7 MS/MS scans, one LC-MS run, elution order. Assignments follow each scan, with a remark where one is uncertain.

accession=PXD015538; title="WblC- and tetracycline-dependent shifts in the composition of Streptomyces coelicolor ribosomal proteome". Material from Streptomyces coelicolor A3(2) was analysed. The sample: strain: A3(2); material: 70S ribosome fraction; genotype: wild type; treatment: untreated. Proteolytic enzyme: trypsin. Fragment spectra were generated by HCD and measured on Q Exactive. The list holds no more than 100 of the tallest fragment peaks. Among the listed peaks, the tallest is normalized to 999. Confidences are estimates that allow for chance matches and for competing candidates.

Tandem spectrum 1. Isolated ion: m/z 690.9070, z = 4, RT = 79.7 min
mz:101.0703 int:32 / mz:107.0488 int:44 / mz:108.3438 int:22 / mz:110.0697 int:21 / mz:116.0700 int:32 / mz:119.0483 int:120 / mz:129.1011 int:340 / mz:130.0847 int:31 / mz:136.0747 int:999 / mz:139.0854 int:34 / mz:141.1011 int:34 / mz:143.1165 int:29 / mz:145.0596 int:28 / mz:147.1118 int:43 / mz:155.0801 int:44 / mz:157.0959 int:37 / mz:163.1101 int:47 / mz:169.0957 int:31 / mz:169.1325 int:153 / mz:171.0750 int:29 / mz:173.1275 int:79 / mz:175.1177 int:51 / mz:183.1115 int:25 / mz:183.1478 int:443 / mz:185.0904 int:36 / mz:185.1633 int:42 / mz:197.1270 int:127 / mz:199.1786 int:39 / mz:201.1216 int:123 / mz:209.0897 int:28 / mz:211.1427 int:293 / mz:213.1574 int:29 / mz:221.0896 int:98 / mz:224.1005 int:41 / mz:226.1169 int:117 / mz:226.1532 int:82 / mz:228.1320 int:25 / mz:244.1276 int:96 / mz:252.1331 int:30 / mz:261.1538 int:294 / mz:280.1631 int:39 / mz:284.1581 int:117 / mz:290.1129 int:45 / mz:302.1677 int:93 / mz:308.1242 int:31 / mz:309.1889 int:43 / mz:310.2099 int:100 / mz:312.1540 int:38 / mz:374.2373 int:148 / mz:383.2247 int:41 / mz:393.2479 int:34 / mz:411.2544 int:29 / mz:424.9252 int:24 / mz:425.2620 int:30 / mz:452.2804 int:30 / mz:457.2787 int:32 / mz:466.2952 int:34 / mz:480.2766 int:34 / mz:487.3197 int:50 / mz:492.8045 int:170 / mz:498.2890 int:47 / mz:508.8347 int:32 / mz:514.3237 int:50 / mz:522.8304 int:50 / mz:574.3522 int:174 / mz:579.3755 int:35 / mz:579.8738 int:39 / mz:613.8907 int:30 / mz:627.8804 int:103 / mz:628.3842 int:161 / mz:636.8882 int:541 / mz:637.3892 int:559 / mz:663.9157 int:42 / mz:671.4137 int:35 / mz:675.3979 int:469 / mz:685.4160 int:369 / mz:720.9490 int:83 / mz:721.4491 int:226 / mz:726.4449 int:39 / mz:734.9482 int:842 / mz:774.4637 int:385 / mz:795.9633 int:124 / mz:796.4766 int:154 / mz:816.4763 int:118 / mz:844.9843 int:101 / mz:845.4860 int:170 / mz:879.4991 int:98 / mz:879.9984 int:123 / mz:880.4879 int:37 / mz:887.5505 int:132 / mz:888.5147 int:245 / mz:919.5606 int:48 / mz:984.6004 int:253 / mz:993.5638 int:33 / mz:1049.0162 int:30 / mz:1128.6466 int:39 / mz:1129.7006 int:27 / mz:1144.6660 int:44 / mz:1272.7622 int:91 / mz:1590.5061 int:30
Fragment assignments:
- 129.10: y1-H2O
- 130.08: y1-NH3
- 136.07: imm(Y)
- 145.06: internal GS
- 147.11: y1
- 155.08: internal GP
- 157.10: internal SP-CO
- 169.10: b2-NH3
- 169.13: internal PV-CO
- 173.13: internal VT-CO
- 183.11: internal VT-H2O
- 183.15: internal PL-CO
- 185.09: internal SP
- 185.16: internal VI-CO
- 197.13: internal PV
- 201.12: internal VT
- 211.14: internal PL
- 213.16: internal VI
- 221.09: internal YG
- 226.12: internal GPA
- 226.15: internal PK
- 228.13: internal IN
- 244.13: y2-NH3
- 261.15: y2
- 284.16: internal TSL-H2O
- 290.11: internal YGS-H2O
- 302.17: internal TSL
- 308.12: internal YGS
- 310.21: internal PVI
- 312.15: internal DPV
- 374.24: y3
- 411.25: internal PLVT
- 424.93: b12+++
- 425.26: b12+++ iso1
- 457.28: b13+++
- 466.30: b9++
- 487.32: y4
- 492.80: y9++
- 498.29: internal PLVTS
- 514.32: b10-NH3++
- 522.83: b10++
- 574.35: y5
- 579.38: b11++
- 579.87: b11++ iso1
- 627.88: b12-H2O++
- 628.38: b12-H2O++ iso1
- 636.89: b12++
- 637.39: b12++ iso1
- 675.40: y6
- 685.42: b13++
- 734.95: b14++
- 774.46: y7
- 816.48: b15++
- 844.98: b16++
- 845.49: b16++ iso1
- 879.50: b17-H2O++
- 880.00: b17-NH3++
- 887.55: y8
- 984.60: y9
- 993.56: b19++
- 1128.65: y11
- 1272.76: b12
Putative IDs:
1. KGPAPKRPVIIDPVYGSPLVTSLINK as its M+1 isotope: very high, 99%
Protein: Small ribosomal subunit protein uS7 (rspG, Q9L0K4)
Location: 4-29
Precursor neutral mass: 2759.599 Da (M+1 peak)

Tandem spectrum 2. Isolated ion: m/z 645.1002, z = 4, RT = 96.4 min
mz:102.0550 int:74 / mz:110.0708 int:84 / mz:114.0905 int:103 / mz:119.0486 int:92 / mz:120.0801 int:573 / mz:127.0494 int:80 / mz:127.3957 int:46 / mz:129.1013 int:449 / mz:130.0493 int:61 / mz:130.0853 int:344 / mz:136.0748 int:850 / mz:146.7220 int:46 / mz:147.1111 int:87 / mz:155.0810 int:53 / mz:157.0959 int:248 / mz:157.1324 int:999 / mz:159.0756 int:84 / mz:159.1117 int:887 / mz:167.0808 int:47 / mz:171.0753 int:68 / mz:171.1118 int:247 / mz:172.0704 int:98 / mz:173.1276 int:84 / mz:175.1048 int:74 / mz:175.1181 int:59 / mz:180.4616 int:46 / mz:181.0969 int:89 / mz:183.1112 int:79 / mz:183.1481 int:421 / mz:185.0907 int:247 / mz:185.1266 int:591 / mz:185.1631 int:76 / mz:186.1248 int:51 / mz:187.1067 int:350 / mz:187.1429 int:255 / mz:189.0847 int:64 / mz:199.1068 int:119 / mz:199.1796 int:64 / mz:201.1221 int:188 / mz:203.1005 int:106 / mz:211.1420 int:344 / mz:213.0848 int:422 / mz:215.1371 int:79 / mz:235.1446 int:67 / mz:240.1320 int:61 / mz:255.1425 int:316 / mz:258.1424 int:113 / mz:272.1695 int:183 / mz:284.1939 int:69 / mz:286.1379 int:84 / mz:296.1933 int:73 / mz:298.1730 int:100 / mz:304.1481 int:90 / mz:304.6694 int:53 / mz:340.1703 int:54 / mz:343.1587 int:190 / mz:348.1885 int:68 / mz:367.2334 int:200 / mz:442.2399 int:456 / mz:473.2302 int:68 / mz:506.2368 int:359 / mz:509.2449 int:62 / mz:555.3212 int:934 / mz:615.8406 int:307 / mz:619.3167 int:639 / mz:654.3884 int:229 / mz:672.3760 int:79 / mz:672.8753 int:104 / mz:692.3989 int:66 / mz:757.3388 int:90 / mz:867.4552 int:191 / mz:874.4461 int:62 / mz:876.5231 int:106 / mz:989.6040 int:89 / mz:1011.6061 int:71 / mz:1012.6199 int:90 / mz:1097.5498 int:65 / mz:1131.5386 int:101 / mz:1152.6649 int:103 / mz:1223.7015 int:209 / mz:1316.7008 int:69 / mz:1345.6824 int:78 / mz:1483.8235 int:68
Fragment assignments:
- 136.07: imm(Y)
- 175.10: a2
- 175.12: y1
- 185.09: b2-H2O
- 203.10: b2
- 255.14: y2-NH3
- 272.17: y2
- 442.24: y4-CH4SO
- 473.23: b5
- 506.24: y4
- 555.32: y5-CH4SO
- 619.32: y5
- 654.39: y6-CH4SO
Putative IDs:
1. TTGNVAYLALRPLLPDYVLSM(ox)PR as its M+1 isotope: high, 90%
Protein: tRNA (adenine(58)-N(1))-methyltransferase TrmI (SCO1651, Q9RJ57)
Location: 63-85
Precursor neutral mass: 2576.372 Da (M+1 peak)

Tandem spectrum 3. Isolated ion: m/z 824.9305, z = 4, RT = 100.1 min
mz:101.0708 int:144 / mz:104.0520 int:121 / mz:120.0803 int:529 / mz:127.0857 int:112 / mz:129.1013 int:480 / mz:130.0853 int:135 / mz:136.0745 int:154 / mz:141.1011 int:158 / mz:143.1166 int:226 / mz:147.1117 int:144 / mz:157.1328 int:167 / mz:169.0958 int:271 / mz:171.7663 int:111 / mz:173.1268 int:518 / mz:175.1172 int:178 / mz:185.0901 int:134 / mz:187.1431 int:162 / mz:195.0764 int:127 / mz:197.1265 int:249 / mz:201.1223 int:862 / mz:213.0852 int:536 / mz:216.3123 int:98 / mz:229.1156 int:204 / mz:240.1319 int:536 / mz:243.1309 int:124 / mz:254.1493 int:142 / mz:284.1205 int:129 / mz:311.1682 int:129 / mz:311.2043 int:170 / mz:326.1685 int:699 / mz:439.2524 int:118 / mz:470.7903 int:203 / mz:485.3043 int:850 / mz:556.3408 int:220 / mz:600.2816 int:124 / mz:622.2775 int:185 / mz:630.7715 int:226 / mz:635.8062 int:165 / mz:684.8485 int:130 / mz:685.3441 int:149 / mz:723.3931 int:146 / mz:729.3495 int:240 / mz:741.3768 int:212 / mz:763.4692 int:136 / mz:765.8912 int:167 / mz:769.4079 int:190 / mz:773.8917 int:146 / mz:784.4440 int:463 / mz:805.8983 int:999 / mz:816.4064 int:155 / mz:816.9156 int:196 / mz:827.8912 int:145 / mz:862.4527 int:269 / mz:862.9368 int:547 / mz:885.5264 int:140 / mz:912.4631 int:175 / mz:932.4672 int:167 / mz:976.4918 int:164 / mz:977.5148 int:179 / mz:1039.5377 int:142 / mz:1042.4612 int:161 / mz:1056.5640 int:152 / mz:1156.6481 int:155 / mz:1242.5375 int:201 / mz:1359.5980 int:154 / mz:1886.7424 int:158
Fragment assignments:
- 104.05: imm(M)
- 129.10: y1-H2O
- 130.09: y1-NH3
- 147.11: y1
- 201.12: a2
- 229.12: b2
- 240.13: internal APA
- 284.12: internal GEP
- 311.17: internal APAA
- 326.17: internal PDL
- 439.25: internal PDLI
- 485.30: y5
- 556.34: y6
- 630.77: b12++
- 729.35: b7
- 784.44: y8
- 1156.65: y12
- 1242.54: b12-H2O
- 1359.60: b13
Putative IDs:
1. DIGTRGEPSMDTVASLAPDLIVATTDLAPAAVK as its M+1 isotope: high, 90%
Protein: Possible binding-protein-dependent transport lipoprotein (SCO7399, Q9L178)
Location: 100-132
Precursor neutral mass: 3295.693 Da (M+1 peak)

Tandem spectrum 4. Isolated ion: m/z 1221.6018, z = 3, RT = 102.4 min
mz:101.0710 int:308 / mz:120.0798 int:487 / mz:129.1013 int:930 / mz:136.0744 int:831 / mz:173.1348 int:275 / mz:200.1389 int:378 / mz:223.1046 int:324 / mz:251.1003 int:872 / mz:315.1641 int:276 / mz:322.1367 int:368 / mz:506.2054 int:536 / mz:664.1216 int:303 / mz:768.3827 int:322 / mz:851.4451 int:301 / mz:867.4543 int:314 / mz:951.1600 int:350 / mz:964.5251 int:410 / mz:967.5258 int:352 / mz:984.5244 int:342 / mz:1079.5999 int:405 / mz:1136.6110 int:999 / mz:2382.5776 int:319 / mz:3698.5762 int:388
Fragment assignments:
- 120.08: imm(F)
- 136.07: imm(Y)
- 223.10: a2
- 251.10: b2
- 322.14: b3
- 768.38: y6
- 867.45: y7
- 1079.60: y9
- 1136.61: y10
Putative IDs:
1. SYAYEN(deam)GGLPTNERLEFLGDSVLGLVVTDTLYR: low, 50%
2. SYAYENGGLPTN(deam)ERLEFLGDSVLGLVVTDTLYR: very low, 5%
Precursor neutral mass: 3661.784 Da

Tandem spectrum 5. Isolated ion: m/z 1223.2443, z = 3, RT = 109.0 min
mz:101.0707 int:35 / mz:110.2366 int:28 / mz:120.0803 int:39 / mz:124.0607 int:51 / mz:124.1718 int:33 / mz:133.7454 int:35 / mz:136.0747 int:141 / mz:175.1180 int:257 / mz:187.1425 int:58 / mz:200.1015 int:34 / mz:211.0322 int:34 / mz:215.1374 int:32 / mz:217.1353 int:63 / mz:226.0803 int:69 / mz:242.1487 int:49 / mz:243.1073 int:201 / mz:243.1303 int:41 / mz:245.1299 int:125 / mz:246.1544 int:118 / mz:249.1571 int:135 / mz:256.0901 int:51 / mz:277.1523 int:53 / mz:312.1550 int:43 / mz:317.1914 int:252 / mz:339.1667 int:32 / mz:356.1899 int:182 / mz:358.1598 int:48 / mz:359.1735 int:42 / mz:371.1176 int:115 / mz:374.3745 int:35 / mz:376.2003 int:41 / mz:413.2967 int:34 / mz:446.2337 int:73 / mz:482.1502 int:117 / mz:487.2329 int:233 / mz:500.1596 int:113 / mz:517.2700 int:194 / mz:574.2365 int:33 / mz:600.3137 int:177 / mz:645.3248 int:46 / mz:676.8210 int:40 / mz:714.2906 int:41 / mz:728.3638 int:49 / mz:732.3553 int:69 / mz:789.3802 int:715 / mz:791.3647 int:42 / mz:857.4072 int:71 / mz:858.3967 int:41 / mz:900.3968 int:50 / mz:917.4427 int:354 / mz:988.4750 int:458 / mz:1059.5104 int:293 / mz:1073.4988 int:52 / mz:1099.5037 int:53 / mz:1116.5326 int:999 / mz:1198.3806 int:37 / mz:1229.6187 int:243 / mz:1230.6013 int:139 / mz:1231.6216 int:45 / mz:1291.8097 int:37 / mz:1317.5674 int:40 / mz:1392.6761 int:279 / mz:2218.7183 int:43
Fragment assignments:
- 101.07: imm(Q)
- 136.07: imm(Y)
- 175.12: y1
- 187.14: internal IT-CO
- 200.10: internal AQ
- 215.14: internal IT
- 217.14: a2
- 242.15: internal QI
- 243.11: internal NQ
- 243.13: internal IE
- 245.13: b2
- 246.15: y2
- 249.16: internal IY-CO
- 277.15: internal IY
- 317.19: y3
- 356.19: internal INQ
- 358.16: internal IED
- 359.17: b3
- 446.23: y4
- 487.23: b4
- 517.27: y5
- 600.31: b5
- 645.32: y6
- 728.36: b6
- 732.36: y7
- 789.38: y8
- 857.41: b7
- 917.44: y9
- 988.48: y10
- 1059.51: y11
- 1099.50: y12-NH3
- 1116.53: y12
- 1229.62: y13
- 1392.68: y14
Putative IDs:
1. MINQIQEDTGADITIEDDGTIYIGAAQGSQAEAAR as its M+2 isotope: very high, 98%
Protein: Polyribonucleotide nucleotidyltransferase (pnp, Q8CJQ6)
Location: 602-636
Precursor neutral mass: 3666.711 Da (M+2 peak)

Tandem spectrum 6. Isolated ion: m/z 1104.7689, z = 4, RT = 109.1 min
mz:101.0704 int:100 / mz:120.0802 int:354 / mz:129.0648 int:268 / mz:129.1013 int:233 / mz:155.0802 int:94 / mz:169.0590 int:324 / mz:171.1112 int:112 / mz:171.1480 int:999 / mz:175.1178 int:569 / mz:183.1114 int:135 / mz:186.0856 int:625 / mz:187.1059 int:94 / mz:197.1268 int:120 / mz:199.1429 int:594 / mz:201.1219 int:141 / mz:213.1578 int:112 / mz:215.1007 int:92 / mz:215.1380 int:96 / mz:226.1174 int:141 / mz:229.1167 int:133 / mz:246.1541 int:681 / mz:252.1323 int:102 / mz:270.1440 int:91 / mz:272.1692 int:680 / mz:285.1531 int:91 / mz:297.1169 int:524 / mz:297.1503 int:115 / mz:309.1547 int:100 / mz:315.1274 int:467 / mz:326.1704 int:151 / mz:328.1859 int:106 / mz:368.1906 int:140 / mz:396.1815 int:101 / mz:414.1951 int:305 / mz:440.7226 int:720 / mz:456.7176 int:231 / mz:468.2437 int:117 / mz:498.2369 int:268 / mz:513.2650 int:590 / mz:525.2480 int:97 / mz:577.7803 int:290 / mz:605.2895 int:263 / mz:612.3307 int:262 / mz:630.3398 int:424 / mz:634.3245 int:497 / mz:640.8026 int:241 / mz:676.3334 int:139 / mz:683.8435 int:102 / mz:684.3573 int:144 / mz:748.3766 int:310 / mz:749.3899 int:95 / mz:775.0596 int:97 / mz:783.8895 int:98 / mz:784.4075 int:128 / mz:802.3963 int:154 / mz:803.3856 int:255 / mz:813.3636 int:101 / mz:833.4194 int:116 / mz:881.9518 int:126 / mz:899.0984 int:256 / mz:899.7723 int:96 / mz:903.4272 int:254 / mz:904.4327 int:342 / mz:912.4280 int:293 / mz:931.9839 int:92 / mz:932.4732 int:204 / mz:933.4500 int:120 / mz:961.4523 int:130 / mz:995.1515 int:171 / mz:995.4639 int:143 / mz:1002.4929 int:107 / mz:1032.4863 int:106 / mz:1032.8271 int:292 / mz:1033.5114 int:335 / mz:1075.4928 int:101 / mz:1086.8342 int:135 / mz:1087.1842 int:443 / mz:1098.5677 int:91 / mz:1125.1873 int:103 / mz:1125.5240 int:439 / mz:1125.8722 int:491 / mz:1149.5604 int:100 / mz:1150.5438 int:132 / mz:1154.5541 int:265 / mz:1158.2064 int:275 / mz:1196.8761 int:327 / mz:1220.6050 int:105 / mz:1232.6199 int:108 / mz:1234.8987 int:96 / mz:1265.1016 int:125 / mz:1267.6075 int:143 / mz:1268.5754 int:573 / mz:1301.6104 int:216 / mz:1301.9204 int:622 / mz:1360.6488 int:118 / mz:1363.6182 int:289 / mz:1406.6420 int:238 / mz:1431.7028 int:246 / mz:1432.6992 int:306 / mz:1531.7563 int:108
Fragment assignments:
- 101.07: imm(Q)
- 120.08: imm(F)
- 171.15: a2
- 175.12: y1
- 199.14: b2
- 246.15: y2
- 285.15: internal GQV
- 297.12: internal EGQ-H2O
- 297.15: y5++
- 315.13: internal EGQ
- 328.19: b3
- 414.20: internal VEGQ
- 440.72: y7++
- 498.24: y8++
- 513.27: b5
- 612.33: b6
- 640.80: y11++
- 749.39: y6
- 899.10: y24+++
- 995.46: y8
- 1032.49: y28+++
- 1032.83: y28+++ iso1
- 1086.83: y29+++
- 1125.19: y30+++
- 1125.52: y30+++ iso1
- 1158.21: y31+++
- 1234.90: y33+++
- 1268.58: y34+++
- 1301.61: y35+++
Putative IDs:
1. VVEGQVTDDVDYLTADEEDRFVIAQANAALGDDMRFAEAR as its M+1 isotope: moderate, 75%
2. VVEGQVTDDVDYLTADEEDRFVIAQAN(deam)AALGDDMRFAEAR: very low, 10%
The extra dalton could be deamidation or an isotope peak.
Protein: DNA-directed RNA polymerase subunit beta (rpoB, Q9L0L0)
Location: 505-544
Precursor neutral mass: 4415.046 Da (M+1 peak)

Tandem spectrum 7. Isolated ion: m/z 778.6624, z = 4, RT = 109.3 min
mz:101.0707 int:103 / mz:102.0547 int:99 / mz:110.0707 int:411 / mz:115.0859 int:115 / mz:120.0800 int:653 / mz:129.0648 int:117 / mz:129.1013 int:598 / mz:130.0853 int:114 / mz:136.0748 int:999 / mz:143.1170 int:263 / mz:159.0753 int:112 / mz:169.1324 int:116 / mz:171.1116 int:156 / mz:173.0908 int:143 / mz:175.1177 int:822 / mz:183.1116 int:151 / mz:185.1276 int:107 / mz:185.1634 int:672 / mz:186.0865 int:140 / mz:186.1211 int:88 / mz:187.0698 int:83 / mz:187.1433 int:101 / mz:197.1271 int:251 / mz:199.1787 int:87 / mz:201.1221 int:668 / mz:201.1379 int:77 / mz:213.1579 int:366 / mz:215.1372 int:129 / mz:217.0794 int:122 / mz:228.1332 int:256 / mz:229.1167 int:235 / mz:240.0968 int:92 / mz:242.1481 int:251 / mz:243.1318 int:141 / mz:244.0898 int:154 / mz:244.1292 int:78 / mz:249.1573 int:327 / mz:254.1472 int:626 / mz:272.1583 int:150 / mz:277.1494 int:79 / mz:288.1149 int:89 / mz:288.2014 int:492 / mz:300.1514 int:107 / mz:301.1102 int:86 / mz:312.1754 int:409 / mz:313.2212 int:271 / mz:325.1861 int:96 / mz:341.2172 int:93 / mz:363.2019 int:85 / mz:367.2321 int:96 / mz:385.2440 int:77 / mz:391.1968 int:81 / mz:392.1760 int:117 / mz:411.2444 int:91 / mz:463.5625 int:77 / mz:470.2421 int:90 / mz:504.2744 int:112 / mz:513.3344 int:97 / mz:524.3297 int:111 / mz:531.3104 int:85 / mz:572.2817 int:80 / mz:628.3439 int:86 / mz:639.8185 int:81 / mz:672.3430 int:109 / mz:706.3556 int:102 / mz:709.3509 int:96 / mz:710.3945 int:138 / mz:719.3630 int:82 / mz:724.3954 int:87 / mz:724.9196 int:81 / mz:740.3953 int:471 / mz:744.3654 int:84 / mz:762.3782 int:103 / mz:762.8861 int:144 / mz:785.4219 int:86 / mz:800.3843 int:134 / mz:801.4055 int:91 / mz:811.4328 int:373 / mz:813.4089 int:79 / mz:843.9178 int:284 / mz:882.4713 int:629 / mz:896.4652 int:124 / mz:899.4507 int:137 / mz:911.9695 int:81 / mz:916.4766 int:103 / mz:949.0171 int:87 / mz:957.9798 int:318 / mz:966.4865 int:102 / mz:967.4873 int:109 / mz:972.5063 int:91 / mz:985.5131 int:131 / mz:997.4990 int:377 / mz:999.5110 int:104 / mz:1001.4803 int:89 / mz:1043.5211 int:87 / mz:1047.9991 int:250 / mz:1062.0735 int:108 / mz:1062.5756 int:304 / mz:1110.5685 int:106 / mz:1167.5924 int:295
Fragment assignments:
- 101.07: imm(Q)
- 102.05: imm(E)
- 110.07: imm(H)
- 136.07: imm(Y)
- 159.08: b2
- 175.12: y1
- 228.13: internal GAV
- 242.15: internal IGA
- 254.15: b3-H2O
- 272.16: b3
- 288.11: internal ADT
- 300.15: internal LAD
- 301.11: internal DQG
- 312.18: y2
- 341.22: internal AVIG
- 367.23: b4-H2O
- 385.24: b4
- 391.20: internal GAVY
- 392.18: internal YLD
- 411.24: y3
- 524.33: y4
- 639.82: y12-NH3++
- 672.34: b7
- 740.40: y6
- 762.38: y14++
- 762.89: y14++ iso1
- 785.42: b8
- 811.43: y7
- 843.92: y15++
- 882.47: y8
- 896.47: b9-H2O
- 967.49: b10-H2O
- 985.51: b10
- 997.50: y9
- 1110.57: y10
- 1167.59: y11
Putative IDs:
1. ASILADTLEAVIGAVYLDQGLDAASELVHR as its M+1 isotope: very high, 98%
Protein: Ribonuclease 3 (rnc, Q9ZBQ7)
Location: 138-167
Precursor neutral mass: 3110.620 Da (M+1 peak)